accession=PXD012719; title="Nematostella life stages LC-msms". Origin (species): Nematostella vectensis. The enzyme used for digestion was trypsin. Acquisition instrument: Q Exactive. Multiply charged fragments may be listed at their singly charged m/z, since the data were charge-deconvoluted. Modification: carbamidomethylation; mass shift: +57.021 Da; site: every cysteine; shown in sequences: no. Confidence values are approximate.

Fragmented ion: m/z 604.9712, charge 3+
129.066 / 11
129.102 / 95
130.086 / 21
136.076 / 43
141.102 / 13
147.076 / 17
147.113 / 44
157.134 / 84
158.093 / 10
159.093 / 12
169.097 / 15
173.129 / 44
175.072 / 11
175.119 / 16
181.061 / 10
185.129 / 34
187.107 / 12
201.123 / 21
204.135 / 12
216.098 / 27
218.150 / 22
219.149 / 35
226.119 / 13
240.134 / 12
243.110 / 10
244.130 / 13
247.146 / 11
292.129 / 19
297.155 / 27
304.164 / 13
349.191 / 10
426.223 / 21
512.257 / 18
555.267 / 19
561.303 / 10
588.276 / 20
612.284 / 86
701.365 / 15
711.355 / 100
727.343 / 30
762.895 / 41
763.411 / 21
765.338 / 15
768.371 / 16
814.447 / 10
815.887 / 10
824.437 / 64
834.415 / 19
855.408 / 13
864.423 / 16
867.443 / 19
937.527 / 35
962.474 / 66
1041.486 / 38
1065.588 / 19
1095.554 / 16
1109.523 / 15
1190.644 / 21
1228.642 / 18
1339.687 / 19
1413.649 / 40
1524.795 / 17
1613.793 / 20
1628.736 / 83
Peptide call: SSNPAQYQIIVGEHNR - 99%
Modified residues: none; Elemental formula: C77H121N25O26; Theoretical neutral mass: 1811.8915 Da; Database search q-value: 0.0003; Residues whose order the peaks leave open: P4-Q6, H14-N15
Peak labels:
| m/z | ion |
|---|---|
| 711.355 | y6 |
| 612.284 | y5 |
| 824.437 | y7 |
| 136.076 | Y immonium |
| 762.895 | y13^2+ |
| 937.527 | y8 |
| 297.155 | int. PAQ |
| 426.223 | y3 |
| 588.276 | int. PAQYQ |
| 555.267 | y4 |
| 1339.687 | y11-NH3 |
| 1065.588 | y9 |
| 1228.642 | y10 |
| 1524.795 | y13 |
| 147.076 | a2 |
| 175.119 | y1 |
| 701.365 | int. PAQYQI |
| 175.072 | b2 |
| 158.093 | y1-NH3 |